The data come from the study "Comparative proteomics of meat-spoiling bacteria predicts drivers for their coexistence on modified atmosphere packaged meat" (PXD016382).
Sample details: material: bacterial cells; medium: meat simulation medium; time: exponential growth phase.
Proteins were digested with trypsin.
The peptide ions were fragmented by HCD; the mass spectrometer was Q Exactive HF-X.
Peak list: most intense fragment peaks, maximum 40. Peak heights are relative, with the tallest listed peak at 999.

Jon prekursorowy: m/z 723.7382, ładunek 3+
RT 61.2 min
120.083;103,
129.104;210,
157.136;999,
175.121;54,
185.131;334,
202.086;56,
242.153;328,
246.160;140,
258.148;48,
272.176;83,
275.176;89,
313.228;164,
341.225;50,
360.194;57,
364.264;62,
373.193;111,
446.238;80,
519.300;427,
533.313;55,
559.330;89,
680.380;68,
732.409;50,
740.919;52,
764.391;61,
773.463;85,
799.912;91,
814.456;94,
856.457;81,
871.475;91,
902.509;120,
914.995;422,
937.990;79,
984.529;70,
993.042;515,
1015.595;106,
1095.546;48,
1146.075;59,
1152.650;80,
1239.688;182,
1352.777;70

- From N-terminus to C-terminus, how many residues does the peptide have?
  20 residues long.

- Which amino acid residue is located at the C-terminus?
  The residue is arginine (R).

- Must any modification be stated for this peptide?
  The answer is no.

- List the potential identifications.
  AIGVSNFQISHLETLLAEAR
Est. probability: 0.99

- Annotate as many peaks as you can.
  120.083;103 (imm F),
129.104;210 (?),
157.136;999 (a2),
175.121;54 (y1),
185.131;334 (b2),
202.086;56 (int. SN),
242.153;328 (b3),
246.160;140 (y2),
258.148;48 (?),
272.176;83 (?),
275.176;89 (?),
313.228;164 (a4),
341.225;50 (b4),
360.194;57 (?),
364.264;62 (?),
373.193;111 (?),
446.238;80 (y4),
519.300;427 (?),
533.313;55 (?),
559.330;89 (y5),
680.380;68 (?),
732.409;50 (y13-NH3²⁺),
740.919;52 (y13²⁺),
764.391;61 (?),
773.463;85 (y7),
799.912;91 (?),
814.456;94 (y14²⁺),
856.457;81 (?),
871.475;91 (y15²⁺),
902.509;120 (y8),
914.995;422 (y16²⁺),
937.990;79 (?),
984.529;70 (y18-NH3²⁺),
993.042;515 (y18²⁺),
1015.595;106 (y9),
1095.546;48 (?),
1146.075;59 (?),
1152.650;80 (y10),
1239.688;182 (y11),
1352.777;70 (y12)

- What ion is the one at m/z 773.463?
  It is y7 at m/z 773.463: the last 7 residues (TLLAEAR), charge 1+.

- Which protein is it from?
  Aldo/keto reductase (pgoN, A0A1D2LJN4, Brochothrix thermosphacta), residues 141 to 160.